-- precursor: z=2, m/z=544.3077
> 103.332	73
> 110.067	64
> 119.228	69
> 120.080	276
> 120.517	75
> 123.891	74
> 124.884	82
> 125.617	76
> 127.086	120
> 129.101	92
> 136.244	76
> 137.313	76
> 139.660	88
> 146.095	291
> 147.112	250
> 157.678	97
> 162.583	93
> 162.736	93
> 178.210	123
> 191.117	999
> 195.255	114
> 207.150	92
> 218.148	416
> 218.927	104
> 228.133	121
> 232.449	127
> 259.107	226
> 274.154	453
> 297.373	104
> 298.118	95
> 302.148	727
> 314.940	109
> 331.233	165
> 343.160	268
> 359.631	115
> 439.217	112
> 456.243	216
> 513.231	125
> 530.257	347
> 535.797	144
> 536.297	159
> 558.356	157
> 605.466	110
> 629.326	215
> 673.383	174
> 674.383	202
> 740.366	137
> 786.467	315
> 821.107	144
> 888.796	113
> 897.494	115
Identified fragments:
y(1)+: 147.11
y(2)+: 218.15
y(3)+: 331.23
y(5)+: 558.36
y(6)+: 673.38
y(7)+: 786.47
b(2)+: 302.15
b(4)+: 530.26
b(5)+: 629.33
y(1)-H2O+: 129.10
y(8)-NH3+: 897.49
b(4)-NH3+: 513.23
a(1)+: 146.10
a(2)+: 274.15
precursor-NH3++: 535.80
int VQ: 228.13
int DVQ: 343.16
int QLDV: 456.24
Imm-F: 120.08
precursor-NH3++ M+1: 536.30
Best hit: (+26.02)-FQLDVQIAK
Match confidence: strong, 90%
Next best: none in contention
PTMs: an acetaldehyde adduct on the N-terminus
Theoretical neutral mass: 1086.6073 Da
Explained intensity: 55%
Backbone bonds with an ion: 7 of 8
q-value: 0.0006
Measured neutral mass: 1086.601 Da
Order not fixed by the main ion series: F1-Q2

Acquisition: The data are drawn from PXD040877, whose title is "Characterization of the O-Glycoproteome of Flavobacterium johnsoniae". The specimen is from Flavobacterium johnsoniae UW101. The sample: strain: UW101; material: soluble fraction; extract: SDS-PAGE gel bands, trypsin digest. Digestion: trypsin. Note that the instrument was Orbitrap Fusion Lumos.